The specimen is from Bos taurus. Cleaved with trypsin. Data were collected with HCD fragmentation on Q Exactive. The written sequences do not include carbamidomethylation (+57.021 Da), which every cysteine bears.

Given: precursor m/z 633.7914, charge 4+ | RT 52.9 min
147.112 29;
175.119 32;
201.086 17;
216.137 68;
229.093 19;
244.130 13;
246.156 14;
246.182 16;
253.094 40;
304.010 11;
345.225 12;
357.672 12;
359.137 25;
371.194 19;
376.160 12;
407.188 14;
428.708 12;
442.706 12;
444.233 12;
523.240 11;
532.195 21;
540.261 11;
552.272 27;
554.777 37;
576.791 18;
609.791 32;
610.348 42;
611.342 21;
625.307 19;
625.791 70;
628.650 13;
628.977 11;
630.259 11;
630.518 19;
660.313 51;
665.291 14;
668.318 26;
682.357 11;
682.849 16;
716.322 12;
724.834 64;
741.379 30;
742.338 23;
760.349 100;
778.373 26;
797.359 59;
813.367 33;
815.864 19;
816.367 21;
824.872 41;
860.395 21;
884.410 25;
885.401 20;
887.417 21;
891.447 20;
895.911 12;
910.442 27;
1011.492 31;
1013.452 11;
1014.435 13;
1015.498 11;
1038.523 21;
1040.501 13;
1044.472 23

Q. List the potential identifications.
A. CSHFPLAAEAETDSERQEEAVR (near certain)

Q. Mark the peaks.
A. 175.119 (y_1), 345.225 (y_3), 444.233 (y_7^2), 552.272 (y_9^2), 609.791 (y_10^2), 660.313 (y_11^2), 724.834 (y_12^2), 760.349 (y_13^2), 824.872 (y_14^2), 860.395 (y_15^2), 895.911 (y_16^2), 532.195 (b_4), 742.338 (b_6), 813.367 (b_7), 407.188 (b_7^2), 884.410 (b_8), 442.706 (b_8^2), 1013.452 (b_9), 357.672 (y_6-17^2), 716.322 (y_12-17^2), 815.864 (y_14-18^2), 816.367 (y_14-17^2)

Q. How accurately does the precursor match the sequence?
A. Calculated m/z 633.7909 implies an error of +0.7 ppm.

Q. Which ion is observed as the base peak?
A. Ion: y_13^2. m/z: 760.349. Corresponds to the last 13 residues (AETDSERQEEAVR), charge 2+.

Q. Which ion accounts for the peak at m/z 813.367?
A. That's b_7 at m/z 813.367, in other words the first 7 residues (CSHFPLA), charge 1+.